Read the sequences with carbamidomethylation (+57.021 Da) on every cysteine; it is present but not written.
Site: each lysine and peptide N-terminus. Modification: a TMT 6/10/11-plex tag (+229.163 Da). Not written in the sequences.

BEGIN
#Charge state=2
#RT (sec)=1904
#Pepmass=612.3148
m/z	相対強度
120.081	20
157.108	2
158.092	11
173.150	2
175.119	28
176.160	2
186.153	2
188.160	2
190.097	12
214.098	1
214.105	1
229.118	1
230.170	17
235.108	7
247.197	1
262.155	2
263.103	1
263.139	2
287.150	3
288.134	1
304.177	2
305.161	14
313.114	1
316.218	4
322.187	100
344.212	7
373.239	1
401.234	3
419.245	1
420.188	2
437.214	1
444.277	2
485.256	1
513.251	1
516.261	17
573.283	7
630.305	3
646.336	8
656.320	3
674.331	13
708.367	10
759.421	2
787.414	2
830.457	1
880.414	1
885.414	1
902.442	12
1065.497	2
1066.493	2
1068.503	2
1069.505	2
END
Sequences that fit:
1. NGDGTIDFR (prob. 99%)
Chemical formula: C49[13C]4H83N14[15N]O18
Monoisotopic mass: 1222.6145 Da
Explained intensity: 85%
Bonds covered: 8 of 8
Neutral mass: 1222.615 Da
Stretches of unproven order: none
Matched peaks:
imm. F: 120.081
y1-H2O: 157.108
y1-NH3: 158.092
y1: 175.119
int(ID): 229.118
cleaved tag: 230.170
int(DF-CO): 235.108
int(DF): 263.103
y2-H2O: 304.177
y2-NH3: 305.161
a1: 316.218
y2: 322.187
b1: 344.212
a2: 373.239
b2: 401.234
y3-NH3: 420.188
y3: 437.214
b3: 516.261
b4: 573.283
a5: 646.336
b5-H2O: 656.320
b5: 674.331
y6: 708.367
a6: 759.421
b6: 787.414
y8: 880.414
b7-NH3: 885.414
b7: 902.442

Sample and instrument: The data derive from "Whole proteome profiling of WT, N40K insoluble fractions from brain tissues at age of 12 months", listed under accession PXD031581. The biological material was derived from Mus musculus. Hippocampus extracted with RIPA; insoluble pellet in 8 M urea/2% SDS, in-gel digestion, TMT labeling, basic pH RP-HPLC into 80 fractions, 2.5 h C18 nanoLC gradient, Q Exactive HF data-dependent MS/MS. Conditions of this sample: run type: fraction series; material: hippocampus; time: 12 months of age; extract: RIPA-insoluble fraction (8 M urea, 2% SDS); tmt mix: wild type and N40K transgenic; fraction: 28. The digestion used trypsin. The spectra come from Q Exactive HF, and fragmentation was by HCD.